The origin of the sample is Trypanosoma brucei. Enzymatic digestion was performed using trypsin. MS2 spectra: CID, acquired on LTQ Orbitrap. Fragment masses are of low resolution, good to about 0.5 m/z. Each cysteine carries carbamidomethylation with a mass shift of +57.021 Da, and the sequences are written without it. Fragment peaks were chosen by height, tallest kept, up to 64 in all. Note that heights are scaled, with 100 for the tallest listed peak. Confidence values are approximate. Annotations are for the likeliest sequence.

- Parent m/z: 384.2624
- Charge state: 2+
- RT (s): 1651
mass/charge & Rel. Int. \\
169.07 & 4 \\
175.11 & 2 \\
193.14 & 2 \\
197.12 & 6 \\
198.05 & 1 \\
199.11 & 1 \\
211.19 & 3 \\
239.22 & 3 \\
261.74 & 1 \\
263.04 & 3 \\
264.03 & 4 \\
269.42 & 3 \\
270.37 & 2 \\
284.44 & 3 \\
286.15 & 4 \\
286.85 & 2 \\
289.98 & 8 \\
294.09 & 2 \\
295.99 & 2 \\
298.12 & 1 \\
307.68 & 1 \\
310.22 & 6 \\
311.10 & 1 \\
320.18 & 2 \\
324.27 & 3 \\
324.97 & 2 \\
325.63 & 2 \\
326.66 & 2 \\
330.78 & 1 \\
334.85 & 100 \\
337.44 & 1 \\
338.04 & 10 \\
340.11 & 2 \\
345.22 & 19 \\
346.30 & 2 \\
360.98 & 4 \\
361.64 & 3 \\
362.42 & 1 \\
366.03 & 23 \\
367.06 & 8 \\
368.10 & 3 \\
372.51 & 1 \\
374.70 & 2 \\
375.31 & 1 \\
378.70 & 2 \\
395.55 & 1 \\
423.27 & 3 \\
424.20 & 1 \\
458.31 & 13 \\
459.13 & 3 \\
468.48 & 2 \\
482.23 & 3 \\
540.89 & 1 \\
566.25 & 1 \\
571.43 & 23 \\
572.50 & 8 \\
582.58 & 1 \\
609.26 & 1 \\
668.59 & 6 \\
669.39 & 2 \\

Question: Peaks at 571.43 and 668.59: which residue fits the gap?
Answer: The two peaks differ by 97.16; this matches proline (P), residue mass 97.05.

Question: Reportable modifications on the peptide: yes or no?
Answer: No, there is none to report.

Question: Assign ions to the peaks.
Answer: a2 169.07; b2 197.12; b3 310.22; y6^2+ 334.85; y3 345.22; b4 423.27; y4 458.31; y4 isotope 459.13; y5 571.43; y5 isotope 572.50; y6 668.59; y6 isotope 669.39

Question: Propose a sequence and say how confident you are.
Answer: {"VPLLVAR": "strong, 95%"}

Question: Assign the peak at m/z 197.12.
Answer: The identity of the m/z 197.12 peak is b2: the first 2 residues (VP), charge 1+.

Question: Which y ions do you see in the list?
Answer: y3, y4, y5 and y6.

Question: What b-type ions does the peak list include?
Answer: b2, b3 and b4.